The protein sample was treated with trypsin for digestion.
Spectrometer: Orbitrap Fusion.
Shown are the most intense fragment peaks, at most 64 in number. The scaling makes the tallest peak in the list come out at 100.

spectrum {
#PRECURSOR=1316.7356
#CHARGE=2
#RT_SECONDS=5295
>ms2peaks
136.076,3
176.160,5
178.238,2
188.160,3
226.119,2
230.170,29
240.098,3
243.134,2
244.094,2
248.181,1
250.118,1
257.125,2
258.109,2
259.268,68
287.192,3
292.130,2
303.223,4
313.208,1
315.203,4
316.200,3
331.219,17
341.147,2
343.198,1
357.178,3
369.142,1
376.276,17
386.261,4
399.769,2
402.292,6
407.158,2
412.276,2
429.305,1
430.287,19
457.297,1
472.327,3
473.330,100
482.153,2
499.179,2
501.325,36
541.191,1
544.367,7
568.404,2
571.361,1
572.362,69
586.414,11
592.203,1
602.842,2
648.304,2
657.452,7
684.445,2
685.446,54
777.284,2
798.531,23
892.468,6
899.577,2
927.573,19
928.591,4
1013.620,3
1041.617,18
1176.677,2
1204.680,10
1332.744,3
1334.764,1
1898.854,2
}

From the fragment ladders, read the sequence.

The precursor m/z of 1316.7356 at charge 2+ translates to a neutral mass of 2631.457 Da.

y ions in order from the C-terminus, measured from water plus a proton (19.018):
y1 376.276: +357.258 = K(+229.16)
y2 473.330: +97.054 = P
y3 586.414: +113.084 = L/I
Spacing between the final y ion and MH+: 2046.05 = a gap (residues unknown)

b ladder, read from the N-terminal end, beginning with a proton (1.007):
b1 331.219: +330.212 = T with the terminal +229.16
b2 430.287: +99.068 = V
b3 501.325: +71.038 = A
b4 572.362: +71.037 = A
b5 685.446: +113.084 = L/I
b6 798.531: +113.085 = L/I
b7 927.573: +129.042 = E
b8 1041.617: +114.044 = N
b9 1204.680: +163.063 = Y
b10 1332.744: +128.064 = Q

Given the precursor mass, the b ion at 1332.744 and the y ion at 586.414 break bonds that are 714.31 apart: a gap (residues unknown)

Sequence with mass gaps: [TMT6plex]-TVAALLENYQ<714.31>LPK[TMT6plex]. L = Leu or Ile.

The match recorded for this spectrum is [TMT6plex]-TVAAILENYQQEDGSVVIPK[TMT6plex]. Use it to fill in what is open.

714.31 Da is QEDGSVV, whose residues add up to 714.318.
Total: 2631.453 Da calculated, 2631.457 Da from the precursor.

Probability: 0.99
Assigned peaks:
136.08	immonium Y
230.17	cleaved tag
240.10	QE-H2O internal
243.13	LE internal
244.09	EN internal
257.13	QQ internal
258.11	QE internal
292.13	YQ internal
303.22	a1
331.22	b1
343.20	GSVV internal
357.18	LEN internal
376.28	y1
402.29	a2
407.16	ENY internal
412.28	b2-H2O
430.29	b2
473.33	y2
501.33	b3
544.37	a4
568.40	y3-H2O
572.36	b4
586.41	y3
657.45	a5
685.45	b5
798.53	b6
899.58	a7
927.57	b7
1013.62	a8
1041.62	b8
1204.68	b9
1332.74	b10